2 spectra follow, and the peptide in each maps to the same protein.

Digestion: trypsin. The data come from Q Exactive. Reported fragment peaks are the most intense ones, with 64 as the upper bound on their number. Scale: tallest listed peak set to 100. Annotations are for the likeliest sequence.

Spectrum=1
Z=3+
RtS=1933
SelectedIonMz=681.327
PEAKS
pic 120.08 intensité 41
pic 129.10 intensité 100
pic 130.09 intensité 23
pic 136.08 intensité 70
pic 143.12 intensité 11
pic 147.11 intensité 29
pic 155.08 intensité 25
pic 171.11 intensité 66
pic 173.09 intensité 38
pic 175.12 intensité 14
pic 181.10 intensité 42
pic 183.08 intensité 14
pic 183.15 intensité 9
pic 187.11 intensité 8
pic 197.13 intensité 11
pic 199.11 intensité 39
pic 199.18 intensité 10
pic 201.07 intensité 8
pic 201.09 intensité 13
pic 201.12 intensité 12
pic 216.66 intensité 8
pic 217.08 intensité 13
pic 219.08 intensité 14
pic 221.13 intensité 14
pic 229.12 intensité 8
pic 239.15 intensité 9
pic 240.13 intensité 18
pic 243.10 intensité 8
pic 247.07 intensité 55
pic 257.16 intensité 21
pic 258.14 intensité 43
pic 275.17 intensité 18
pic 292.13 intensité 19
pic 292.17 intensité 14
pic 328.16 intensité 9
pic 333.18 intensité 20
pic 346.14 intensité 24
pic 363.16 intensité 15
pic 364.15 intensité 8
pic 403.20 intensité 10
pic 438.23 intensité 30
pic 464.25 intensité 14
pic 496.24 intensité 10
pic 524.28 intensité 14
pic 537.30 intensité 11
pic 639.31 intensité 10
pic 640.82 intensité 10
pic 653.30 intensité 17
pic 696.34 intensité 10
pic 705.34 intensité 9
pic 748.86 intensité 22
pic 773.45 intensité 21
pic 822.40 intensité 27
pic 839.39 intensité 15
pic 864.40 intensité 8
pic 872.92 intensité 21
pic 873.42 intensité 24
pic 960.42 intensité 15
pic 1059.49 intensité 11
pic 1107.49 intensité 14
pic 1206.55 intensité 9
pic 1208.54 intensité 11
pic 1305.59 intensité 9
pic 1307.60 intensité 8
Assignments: 129.10 -> y1-H2O | 136.08 -> Imm-Y | 258.14 -> y2-NH3 | 120.08 -> Imm-F | 173.09 -> a2 | 438.23 -> y3 | 147.11 -> y1 | 822.40 -> y14^2+ | 873.42 -> y15^2+ iso1 | 346.14 -> FSE-H2O internal | 130.09 -> y1-NH3 | 748.86 -> y13^2+ | 257.16 -> y2-H2O | 872.92 -> y15^2+ | 275.17 -> y2 | 653.30 -> b12^2+ | 183.08 -> b2-H2O | 201.09 -> b2 | 537.30 -> y4 | 640.82 -> y11^2+ | 696.34 -> y12-H2O^2+ | 1305.59 -> b12 | 705.34 -> y12^2+ | 364.15 -> FSE internal | 864.40 -> y15-NH3^2+
Peptide candidates:
1. EAPTFSEAMRQGAEVYQK	secure, 99%

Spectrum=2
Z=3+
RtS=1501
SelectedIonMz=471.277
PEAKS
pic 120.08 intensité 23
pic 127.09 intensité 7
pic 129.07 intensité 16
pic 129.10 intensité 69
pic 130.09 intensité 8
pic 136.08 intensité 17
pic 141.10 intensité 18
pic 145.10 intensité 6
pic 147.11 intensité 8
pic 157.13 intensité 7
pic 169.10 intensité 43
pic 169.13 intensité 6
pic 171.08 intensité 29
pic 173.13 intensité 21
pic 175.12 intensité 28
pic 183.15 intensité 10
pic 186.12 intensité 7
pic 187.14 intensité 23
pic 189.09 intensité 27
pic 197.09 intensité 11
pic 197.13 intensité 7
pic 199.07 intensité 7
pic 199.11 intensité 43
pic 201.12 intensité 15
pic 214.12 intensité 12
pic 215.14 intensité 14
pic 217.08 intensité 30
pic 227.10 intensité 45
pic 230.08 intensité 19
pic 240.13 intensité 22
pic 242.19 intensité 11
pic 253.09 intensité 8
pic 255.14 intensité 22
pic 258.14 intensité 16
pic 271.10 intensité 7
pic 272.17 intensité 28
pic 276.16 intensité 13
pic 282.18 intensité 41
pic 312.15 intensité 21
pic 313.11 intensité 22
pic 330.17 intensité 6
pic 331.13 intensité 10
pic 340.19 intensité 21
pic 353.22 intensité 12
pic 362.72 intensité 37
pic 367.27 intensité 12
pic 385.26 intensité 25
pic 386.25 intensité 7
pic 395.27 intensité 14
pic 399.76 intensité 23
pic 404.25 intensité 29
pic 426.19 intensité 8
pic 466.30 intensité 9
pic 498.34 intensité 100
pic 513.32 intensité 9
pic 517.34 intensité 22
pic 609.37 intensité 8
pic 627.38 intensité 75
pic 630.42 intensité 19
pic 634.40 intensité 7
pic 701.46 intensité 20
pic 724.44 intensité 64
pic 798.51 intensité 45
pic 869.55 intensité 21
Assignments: 129.10 -> y1-H2O | 798.51 -> y7 | 404.25 -> y3 | 399.76 -> y7^2+ | 517.34 -> y4 | 869.55 -> y8 | 701.46 -> y6 | 630.42 -> y5 | 258.14 -> y2-H2O | 276.16 -> y2 | 214.12 -> b2 | 197.09 -> b2-NH3 | 147.11 -> y1 | 130.09 -> y1-NH3 | 186.12 -> a2
Peptide candidates:
1. VNDTIAPALIKEK	secure, 99%

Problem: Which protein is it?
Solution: Enolase (ENO, Q9HDT3, Alternaria alternata).

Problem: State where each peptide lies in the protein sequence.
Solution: VNDTIAPALIKEK (69-81), EAPTFSEAMRQGAEVYQK (175-192).

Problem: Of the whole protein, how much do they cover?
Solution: They cover 7% of the protein, 31 of its 438 residues.